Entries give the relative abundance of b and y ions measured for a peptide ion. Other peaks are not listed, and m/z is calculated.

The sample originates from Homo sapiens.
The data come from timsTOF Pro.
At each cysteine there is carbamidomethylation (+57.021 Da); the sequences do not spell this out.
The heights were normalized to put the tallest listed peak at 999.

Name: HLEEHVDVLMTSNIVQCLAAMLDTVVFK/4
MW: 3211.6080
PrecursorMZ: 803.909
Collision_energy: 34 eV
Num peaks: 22
294.181 999 y2
393.250 371 y3
411.242 326 y7^2
430.698 544 b7^2
509.235 583 b4
536.775 608 b9^2
593.366 386 y5
602.295 692 b10^2
684.357 302 y12^2
708.393 311 y6
748.386 702 y13^2
753.356 475 b13^2
809.898 643 b14^2
821.477 564 y7
859.433 341 b15^2
860.390 361 b7
923.462 396 b16^2
952.517 336 y8
1003.477 628 b17^2
1023.554 45 y9
1094.591 193 y10
1310.632 45 b23^2

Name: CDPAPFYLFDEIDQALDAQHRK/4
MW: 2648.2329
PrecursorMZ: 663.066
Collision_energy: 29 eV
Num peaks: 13
444.155 491 b4
533.791 410 y9^2
541.208 324 b5
591.305 529 y10^2
647.847 561 y11^2
688.276 448 b6
712.368 551 y12^2
769.882 599 y13^2
843.416 254 y14^2
851.339 437 b7
867.480 232 y7
899.958 999 y15^2
964.423 308 b8

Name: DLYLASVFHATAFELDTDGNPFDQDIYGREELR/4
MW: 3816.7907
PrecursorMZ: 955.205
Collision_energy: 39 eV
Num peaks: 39
229.118 268 b2
288.203 334 y2
392.182 999 b3
417.246 88 y3
461.741 169 y7^2
505.266 354 b4
559.287 165 b10^2
576.303 404 b5
609.811 322 b11^2
639.826 397 y10^2
645.330 388 b12^2
663.335 257 b6
697.339 108 y11^2
718.864 377 b13^2
762.403 99 b7
783.385 207 b14^2
819.400 656 y13^2
839.927 194 b15^2
876.421 259 y14^2
897.441 313 b16^2
904.932 131 y15^2
909.472 126 b8
947.965 248 b17^2
962.445 300 y16^2
1012.969 365 y17^2
1035.558 117 y8
1046.531 92 b9
1070.483 496 y18^2
1091.010 97 b20^2
1127.025 480 y19^2
1191.546 174 y20^2
1218.615 122 b11
1265.080 198 y21^2
1278.644 120 y10
1289.652 110 b12
1300.599 176 y22^2
1351.122 329 y23^2
1436.721 126 b13
1565.763 174 b14

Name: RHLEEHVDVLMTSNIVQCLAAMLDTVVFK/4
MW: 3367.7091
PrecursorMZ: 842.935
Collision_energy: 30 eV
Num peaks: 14
393.250 250 y3
508.749 597 b8^2
614.825 542 b10^2
708.393 463 y6
730.869 999 b12^2
802.395 366 b6
821.477 268 y7
887.949 670 b15^2
937.483 536 b16^2
952.517 329 y8
1023.554 390 y9
1094.591 79 y10
1173.588 695 b20^2
1207.676 262 y11

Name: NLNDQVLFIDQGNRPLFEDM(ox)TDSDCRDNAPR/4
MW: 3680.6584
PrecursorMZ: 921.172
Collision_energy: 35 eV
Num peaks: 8
228.134 634 b2
457.204 999 b4
545.738 663 y9^2
572.279 567 y5
585.263 954 b5
684.331 835 b6
797.415 574 b7
1003.437 410 y8

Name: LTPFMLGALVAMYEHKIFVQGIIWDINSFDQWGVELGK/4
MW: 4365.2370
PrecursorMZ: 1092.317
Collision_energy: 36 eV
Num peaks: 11
317.218 509 y3
446.261 581 y4
545.329 522 y5
602.351 725 y6
690.333 881 y12^2
788.430 483 y7
916.489 65 y8
1031.516 836 y9
1039.023 999 y18^2
1114.633 320 b11
1178.584 281 y10

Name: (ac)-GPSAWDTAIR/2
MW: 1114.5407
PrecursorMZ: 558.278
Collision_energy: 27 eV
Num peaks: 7
288.203 999 y2
541.241 874 b5
656.267 968 b6
757.315 890 b7
761.394 297 y6
828.352 460 b8
941.436 609 b9

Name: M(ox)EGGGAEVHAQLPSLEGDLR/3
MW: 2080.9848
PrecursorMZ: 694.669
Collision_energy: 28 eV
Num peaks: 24
277.085 999 b2
334.107 162 b3
442.682 662 b9^2
443.735 631 y8^2
448.150 194 b5
460.251 556 y4
500.277 593 y9^2
519.187 325 b6
542.230 649 b11^2
589.294 400 y5
598.772 731 b12^2
648.229 319 b7
668.354 337 y12^2
690.814 443 b14^2
702.378 381 y6
717.889 262 y13^2
789.410 631 y7
846.439 475 y16^2
874.950 350 y17^2
884.357 293 b9
886.463 631 y8
903.461 568 y18^2
999.547 431 y9
1198.643 462 y11

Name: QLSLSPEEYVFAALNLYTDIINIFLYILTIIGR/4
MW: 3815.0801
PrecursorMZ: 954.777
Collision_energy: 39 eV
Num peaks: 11
345.224 999 y3
458.309 596 y4
559.356 861 y5
672.440 962 y6
785.524 431 y7
884.436 550 b8
948.588 752 y8
1061.672 953 y9
1077.632 238 y18^2
1191.196 825 y20^2
1293.636 183 b11

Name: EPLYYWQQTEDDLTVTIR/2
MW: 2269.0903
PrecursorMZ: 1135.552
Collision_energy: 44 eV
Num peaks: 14
227.103 925 b2
288.203 873 y2
389.251 718 y3
488.319 548 y4
503.250 999 b4
589.367 281 y5
666.313 651 b5
702.451 880 y6
817.478 540 y7
932.505 496 y8
980.451 777 b7
1061.547 289 y9
1108.510 570 b8
1162.595 377 y10